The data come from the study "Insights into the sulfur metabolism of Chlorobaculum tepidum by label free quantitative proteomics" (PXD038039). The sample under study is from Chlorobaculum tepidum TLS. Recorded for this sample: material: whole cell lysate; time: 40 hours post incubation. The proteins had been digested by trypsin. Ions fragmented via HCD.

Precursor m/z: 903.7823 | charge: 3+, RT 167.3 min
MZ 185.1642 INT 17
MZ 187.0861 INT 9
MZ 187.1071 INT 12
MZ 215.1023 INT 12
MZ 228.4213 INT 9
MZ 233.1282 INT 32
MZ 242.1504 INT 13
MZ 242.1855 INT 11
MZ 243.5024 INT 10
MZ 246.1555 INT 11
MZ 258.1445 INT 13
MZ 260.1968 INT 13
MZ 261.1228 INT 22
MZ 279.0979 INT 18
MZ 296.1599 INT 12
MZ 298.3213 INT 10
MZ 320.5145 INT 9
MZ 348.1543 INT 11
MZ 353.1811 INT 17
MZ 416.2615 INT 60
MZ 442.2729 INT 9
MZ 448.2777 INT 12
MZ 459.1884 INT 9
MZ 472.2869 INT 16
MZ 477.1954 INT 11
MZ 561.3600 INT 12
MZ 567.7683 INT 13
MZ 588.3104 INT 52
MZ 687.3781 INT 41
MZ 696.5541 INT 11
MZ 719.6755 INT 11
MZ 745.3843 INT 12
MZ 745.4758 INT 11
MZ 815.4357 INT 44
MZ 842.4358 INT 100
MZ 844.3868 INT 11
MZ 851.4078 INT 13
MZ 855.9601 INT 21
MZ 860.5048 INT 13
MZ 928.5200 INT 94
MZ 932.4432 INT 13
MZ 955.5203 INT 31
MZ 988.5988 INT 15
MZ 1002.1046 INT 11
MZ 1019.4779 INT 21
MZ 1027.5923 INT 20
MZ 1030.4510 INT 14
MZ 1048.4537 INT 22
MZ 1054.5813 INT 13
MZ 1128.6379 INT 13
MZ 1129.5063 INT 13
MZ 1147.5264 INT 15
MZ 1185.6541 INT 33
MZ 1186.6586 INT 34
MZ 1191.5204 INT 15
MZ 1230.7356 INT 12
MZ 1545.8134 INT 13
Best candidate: QLAGFESEADVYDVGTVLQVGDGIAR (prob. 0.90)
Formula: C118H185N31O42
Calculated monoisotopic mass: 2708.3293 Da
Backbone bonds with an ion: 12 of 25
From protein: ATP synthase subunit alpha (atpA, Q8KAW8)
Position in protein: 17-42
Precursor neutral mass: 2708.325 Da
Marked peaks:
MZ 185.1642 INT 17 "?"
MZ 187.0861 INT 9 "?"
MZ 187.1071 INT 12 "internal DV-CO"
MZ 215.1023 INT 12 "internal DV"
MZ 228.4213 INT 9 "?"
MZ 233.1282 INT 32 "?"
MZ 242.1504 INT 13 "b2"
MZ 242.1855 INT 11 "?"
MZ 243.5024 INT 10 "?"
MZ 246.1555 INT 11 "y2"
MZ 258.1445 INT 13 "internal VGT"
MZ 260.1968 INT 13 "?"
MZ 261.1228 INT 22 "?"
MZ 279.0979 INT 18 "internal YD"
MZ 296.1599 INT 12 "b3-NH3"
MZ 298.3213 INT 10 "?"
MZ 320.5145 INT 9 "?"
MZ 348.1543 INT 11 "?"
MZ 353.1811 INT 17 "b4-NH3"
MZ 416.2615 INT 60 "y4"
MZ 442.2729 INT 9 "?"
MZ 448.2777 INT 12 "?"
MZ 459.1884 INT 9 "?"
MZ 472.2869 INT 16 "?"
MZ 477.1954 INT 11 "?"
MZ 561.3600 INT 12 "?"
MZ 567.7683 INT 13 "?"
MZ 588.3104 INT 52 "y6"
MZ 687.3781 INT 41 "y7"
MZ 696.5541 INT 11 "?"
MZ 719.6755 INT 11 "?"
MZ 745.3843 INT 12 "?"
MZ 745.4758 INT 11 "?"
MZ 815.4357 INT 44 "y8"
MZ 842.4358 INT 100 "?"
MZ 844.3868 INT 11 "b8-H2O"
MZ 851.4078 INT 13 "?"
MZ 855.9601 INT 21 "?"
MZ 860.5048 INT 13 "?"
MZ 928.5200 INT 94 "y9"
MZ 932.4432 INT 13 "?"
MZ 955.5203 INT 31 "?"
MZ 988.5988 INT 15 "?"
MZ 1002.1046 INT 11 "?"
MZ 1019.4779 INT 21 "?"
MZ 1027.5923 INT 20 "y10"
MZ 1030.4510 INT 14 "b10-H2O"
MZ 1048.4537 INT 22 "b10"
MZ 1054.5813 INT 13 "?"
MZ 1128.6379 INT 13 "y11"
MZ 1129.5063 INT 13 "b11-H2O"
MZ 1147.5264 INT 15 "b11"
MZ 1185.6541 INT 33 "y12"
MZ 1186.6586 INT 34 "y12 13C"
MZ 1191.5204 INT 15 "?"
MZ 1230.7356 INT 12 "?"
MZ 1545.8134 INT 13 "?"
Likely co-fragmented peptide: FLGNAILKDAVLSNNSVLPSGEPVTR/3 at m/z 904.49, with y4 (472.2869) | y7 (745.3843) | y8 (842.4358) | y9 (955.5203)